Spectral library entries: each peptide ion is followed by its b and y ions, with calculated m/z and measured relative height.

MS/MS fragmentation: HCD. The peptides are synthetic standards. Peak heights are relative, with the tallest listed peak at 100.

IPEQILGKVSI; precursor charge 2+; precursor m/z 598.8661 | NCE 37
```
peak 132.102 25 "y1"
peak 211.144 25 "b2"
peak 219.134 75 "y2"
peak 308.705 2 "y6++"
peak 318.202 7 "y3"
peak 340.187 14 "b3"
peak 429.276 2 "y8++"
peak 446.297 15 "y4"
peak 468.245 100 "b4"
peak 489.803 1 "b9++"
peak 503.319 51 "y5"
peak 533.319 5 "b10++"
peak 542.324 18 "y10++"
peak 581.329 49 "b5"
peak 616.403 34 "y6"
peak 694.413 9 "b6"
peak 729.487 12 "y7"
peak 751.435 9 "b7"
peak 857.545 7 "y8"
peak 879.530 6 "b8"
peak 978.598 3 "b9"
peak 986.588 7 "y9"
peak 1083.641 4 "y10"
```

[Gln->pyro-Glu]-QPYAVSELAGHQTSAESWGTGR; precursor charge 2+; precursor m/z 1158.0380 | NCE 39
```
peak 175.119 31 "y1"
peak 209.092 11 "b2"
peak 232.140 5 "y2"
peak 372.155 76 "b3"
peak 390.210 19 "y4"
peak 443.193 100 "b4"
peak 542.261 44 "b5"
peak 576.289 14 "y5"
peak 629.293 12 "b6"
peak 663.321 30 "y6"
peak 792.363 7 "y7"
peak 863.401 8 "y8"
peak 950.433 21 "y9"
peak 1051.480 32 "y10"
peak 1179.539 24 "y11"
peak 1316.598 9 "y12"
peak 1373.619 25 "y13"
peak 1444.656 14 "y14"
peak 1557.740 8 "y15"
```

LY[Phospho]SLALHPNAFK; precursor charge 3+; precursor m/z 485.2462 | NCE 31
```
peak 147.113 20 "y1"
peak 288.661 8 "y5++"
peak 294.181 10 "y2"
peak 357.121 31 "b2"
peak 357.190 14 "y6++"
peak 365.218 9 "y3"
peak 413.732 3 "y7++"
peak 439.712 7 "b7++"
peak 444.153 22 "b3"
peak 449.251 10 "y8++"
peak 479.261 12 "y4"
peak 505.793 6 "y9++"
peak 545.260 19 "b9++"
peak 549.309 16 "y10++"
peak 557.237 11 "b4"
peak 576.314 100 "y5"
peak 580.779 16 "b10++"
peak 628.274 23 "b5"
peak 670.824 17 "y11++"
peak 713.373 21 "y6"
peak 741.358 6 "b6"
peak 826.457 10 "y7"
peak 878.417 7 "b7"
peak 897.494 14 "y8"
peak 1010.578 3 "y9"
peak 1160.550 2 "b10"
```

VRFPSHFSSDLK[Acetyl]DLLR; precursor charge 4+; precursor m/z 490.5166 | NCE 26
```
peak 175.119 8 "y1"
peak 288.203 13 "y2"
peak 343.713 15 "y5++"
peak 362.698 2 "b6++"
peak 400.255 6 "y6++"
peak 401.287 23 "y3"
peak 403.245 2 "b3"
peak 436.232 6 "b7++"
peak 479.748 7 "b8++"
peak 516.314 90 "y4"
peak 523.264 5 "b9++"
peak 580.778 100 "b10++"
peak 637.320 51 "b11++"
peak 686.420 22 "y5"
peak 722.373 2 "b12++"
peak 724.389 7 "b6"
peak 779.886 9 "b13++"
peak 871.457 2 "b7"
```

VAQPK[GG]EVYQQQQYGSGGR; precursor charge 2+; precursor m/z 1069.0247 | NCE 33
```
peak 171.113 7 "b2"
peak 175.119 2 "y1"
peak 232.140 3 "y2"
peak 289.162 9 "y3"
peak 299.171 9 "b3"
peak 376.194 6 "y4"
peak 396.224 2 "b4"
peak 433.215 26 "y5"
peak 596.279 26 "y6"
peak 724.337 23 "y7"
peak 767.405 4 "b6"
peak 852.396 22 "y8"
peak 866.473 4 "b7"
peak 871.416 10 "y14++"
peak 919.943 100 "y15++"
peak 980.454 34 "y9"
peak 1108.513 39 "y10"
peak 1271.576 74 "y11"
peak 1370.645 42 "y12"
peak 1499.687 42 "y13"
peak 1741.825 4 "y14"
peak 1838.878 21 "y15"
```